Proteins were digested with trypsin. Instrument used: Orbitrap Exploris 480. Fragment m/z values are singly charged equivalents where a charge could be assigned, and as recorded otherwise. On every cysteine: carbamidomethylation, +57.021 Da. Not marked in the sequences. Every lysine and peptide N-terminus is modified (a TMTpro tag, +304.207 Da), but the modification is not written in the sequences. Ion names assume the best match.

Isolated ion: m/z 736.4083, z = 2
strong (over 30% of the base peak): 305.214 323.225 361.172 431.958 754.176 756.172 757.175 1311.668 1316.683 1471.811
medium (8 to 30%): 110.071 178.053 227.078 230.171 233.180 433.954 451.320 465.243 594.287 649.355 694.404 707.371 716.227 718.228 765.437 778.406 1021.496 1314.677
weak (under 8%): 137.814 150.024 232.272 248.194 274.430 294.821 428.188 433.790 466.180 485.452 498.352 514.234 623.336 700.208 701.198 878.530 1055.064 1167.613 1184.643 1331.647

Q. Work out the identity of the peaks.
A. 451.320 y1 +K; 694.404 y3 +QD; 765.437 y4 +A; 878.530 y5 +L; 465.243 b1 +C; 594.287 b2 +E; 707.371 b3 +L; 778.406 b4 +A; 1021.496 b6 +QD; 1471.811 parent; 305.214 whole tag

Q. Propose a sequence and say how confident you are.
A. CELAQDK, strong, 95%